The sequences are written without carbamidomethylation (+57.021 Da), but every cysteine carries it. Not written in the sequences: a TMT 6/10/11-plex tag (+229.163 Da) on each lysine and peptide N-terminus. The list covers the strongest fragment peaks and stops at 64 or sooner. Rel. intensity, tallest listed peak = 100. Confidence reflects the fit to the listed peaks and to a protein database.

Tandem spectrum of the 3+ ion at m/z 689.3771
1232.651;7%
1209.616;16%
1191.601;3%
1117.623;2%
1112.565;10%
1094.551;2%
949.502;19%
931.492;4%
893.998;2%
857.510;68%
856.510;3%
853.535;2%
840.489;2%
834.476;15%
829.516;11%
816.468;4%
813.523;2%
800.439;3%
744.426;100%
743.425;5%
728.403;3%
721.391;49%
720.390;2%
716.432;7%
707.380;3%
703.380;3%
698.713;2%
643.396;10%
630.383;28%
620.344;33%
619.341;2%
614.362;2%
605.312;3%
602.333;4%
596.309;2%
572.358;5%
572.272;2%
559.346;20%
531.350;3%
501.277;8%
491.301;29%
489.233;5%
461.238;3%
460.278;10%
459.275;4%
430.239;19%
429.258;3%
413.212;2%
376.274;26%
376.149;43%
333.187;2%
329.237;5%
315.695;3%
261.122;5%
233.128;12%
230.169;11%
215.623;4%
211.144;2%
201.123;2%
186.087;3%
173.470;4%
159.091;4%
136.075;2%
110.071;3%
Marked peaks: 376.274 y1, 491.301 y2, 620.344 y3, 721.391 y4, 834.476 y5, 949.502 y6, 1112.565 y7, 1209.616 y8, 605.312 y8^2+, 329.237 b1, 460.278 b2, 559.346 b3, 630.383 b4, 744.426 b5, 857.510 b6, 1117.623 b8, 1232.651 b9, 602.333 y3-H2O, 703.380 y4-H2O, 816.468 y5-H2O, 931.492 y6-H2O, 1094.551 y7-H2O, 1191.601 y8-H2O, 596.309 y8-H2O^2+, 840.489 b6-NH3, 531.350 a3, 716.432 a5, 829.516 a6, 186.087 int(AN), 211.144 int(LP), 233.128 int(PY-CO), 261.122 int(PY), 376.149 int(PYD), 489.233 int(LPYD), 136.075 imm. Y, 230.169 cleaved tag
What it could be:
* VMVANLPYDLTEDK 0.99
Modified residues: only the fixed ones; Calculated mass: 2065.1171 Da; Intensity explained: 84%; Bonds covered: 13 of 13; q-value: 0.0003; Species: Chaetomium thermophilum

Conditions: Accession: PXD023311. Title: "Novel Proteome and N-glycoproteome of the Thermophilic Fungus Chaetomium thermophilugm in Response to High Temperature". The origin of the sample is Thermochaetoides thermophila. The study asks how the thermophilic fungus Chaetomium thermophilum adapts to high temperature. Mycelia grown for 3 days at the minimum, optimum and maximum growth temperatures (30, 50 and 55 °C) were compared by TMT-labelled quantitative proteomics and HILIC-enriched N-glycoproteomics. The sample: strain: CGMCC 3.17990; material: mycelium; medium: CCM medium; time: 3 days growth; temperature: 30, 50 and 55 °C mixed in one TMT set; fraction: 18. Digestion was done with trypsin. Acquired on Q Exactive Plus with HCD.